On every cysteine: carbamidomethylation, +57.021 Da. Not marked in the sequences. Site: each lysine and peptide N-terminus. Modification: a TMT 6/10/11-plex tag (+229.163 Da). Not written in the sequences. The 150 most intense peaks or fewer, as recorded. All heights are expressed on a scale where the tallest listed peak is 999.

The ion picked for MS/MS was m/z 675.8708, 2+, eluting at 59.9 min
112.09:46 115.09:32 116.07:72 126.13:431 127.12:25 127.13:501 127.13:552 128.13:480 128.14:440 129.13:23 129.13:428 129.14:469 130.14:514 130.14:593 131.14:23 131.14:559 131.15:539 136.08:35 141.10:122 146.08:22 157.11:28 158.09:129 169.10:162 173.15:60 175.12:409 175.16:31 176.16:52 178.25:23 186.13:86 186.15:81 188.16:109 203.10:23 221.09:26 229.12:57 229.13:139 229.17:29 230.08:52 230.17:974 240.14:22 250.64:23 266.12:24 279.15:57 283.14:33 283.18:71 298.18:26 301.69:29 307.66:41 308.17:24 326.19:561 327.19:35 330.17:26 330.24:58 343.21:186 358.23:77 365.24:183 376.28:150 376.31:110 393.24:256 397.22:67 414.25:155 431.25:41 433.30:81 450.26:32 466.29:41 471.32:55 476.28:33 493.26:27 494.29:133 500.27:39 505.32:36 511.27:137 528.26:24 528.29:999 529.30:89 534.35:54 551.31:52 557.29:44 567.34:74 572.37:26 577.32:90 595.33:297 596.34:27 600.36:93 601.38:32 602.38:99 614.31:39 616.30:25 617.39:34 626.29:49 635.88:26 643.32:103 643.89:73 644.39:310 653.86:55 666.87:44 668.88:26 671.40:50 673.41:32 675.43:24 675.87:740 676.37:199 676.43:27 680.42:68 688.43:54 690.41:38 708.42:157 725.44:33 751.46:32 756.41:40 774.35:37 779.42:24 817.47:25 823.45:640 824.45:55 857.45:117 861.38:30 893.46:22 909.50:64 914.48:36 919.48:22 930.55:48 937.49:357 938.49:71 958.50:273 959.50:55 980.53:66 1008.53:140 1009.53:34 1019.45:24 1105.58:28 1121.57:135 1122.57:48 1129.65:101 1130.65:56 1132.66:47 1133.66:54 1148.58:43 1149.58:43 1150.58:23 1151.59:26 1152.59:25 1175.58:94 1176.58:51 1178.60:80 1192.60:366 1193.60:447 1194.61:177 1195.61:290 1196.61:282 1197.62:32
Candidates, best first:
  YTTIDNAPAR (99%)
Modifications: only the fixed ones | Elemental formula: C56[13C]4H96N15[15N]O19 | Mass error: +9.5 ppm | Intensity explained: 72% | Source protein: Ferredoxin (Dhaf_1265, B8G1A7) | Protein positions: 337-346 | Precursor neutral mass: 1349.727 Da
What each peak is: 112.09 imm(R-17), 126.13 tag reporter, 127.12 tag reporter, 127.13 tag reporter, 127.13 tag reporter, 128.13 tag reporter, 128.14 tag reporter, 129.13 tag reporter, 129.13 tag reporter, 129.14 tag reporter, 130.14 tag reporter, 130.14 tag reporter, 131.14 tag reporter, 131.14 tag reporter, 131.15 tag reporter, 136.08 imm(Y), 141.10 internal AP-28, 157.11 y1-18, 158.09 y1-17, 169.10 internal AP, 175.12 y1, 203.10 internal TT, 229.12 internal ID, 229.13 y2-17, 230.08 internal DN, 230.17 cleaved tag, 240.14 internal APA, 283.14 internal NAP, 326.19 y3-17, 327.19 y3-17+i, 330.17 internal TID, 343.21 y3, 365.24 a1, 393.24 b1, 397.22 y4-17, 414.25 y4, 466.29 a2, 476.28 b2-18, 494.29 b2, 511.27 y5-17, 528.29 y5, 529.30 y5+i, 567.34 a3, 577.32 b3-18, 595.33 b3, 596.34 b3+i, 626.29 y6-17, 643.32 y6, 666.87 prec-18^2, 675.87 prec^2, 676.37 prec^2+i, 680.42 a4, 690.41 b4-18, 708.42 b4, 756.41 y7, 823.45 b5, 824.45 b5+i, 857.45 y8, 909.50 a6, 919.48 b6-18, 937.49 b6, 938.49 b6+i, 958.50 y9, 959.50 y9+i, 980.53 a7, 1008.53 b7, 1009.53 b7+i, 1105.58 b8

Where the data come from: Species sampled: Desulfitobacterium hafniense DCB-2. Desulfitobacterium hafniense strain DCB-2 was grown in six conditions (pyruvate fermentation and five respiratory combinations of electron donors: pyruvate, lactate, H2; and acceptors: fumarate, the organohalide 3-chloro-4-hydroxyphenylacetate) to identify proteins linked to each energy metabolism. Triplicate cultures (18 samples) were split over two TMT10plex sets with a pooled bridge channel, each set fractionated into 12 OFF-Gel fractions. Conditions of this sample: strain: DCB-2; material: cells; extract: OFF-Gel peptide fraction; fraction: 07. Digestion of the proteins employed trypsin. Fragmentation by HCD; spectra measured on Orbitrap Fusion Lumos.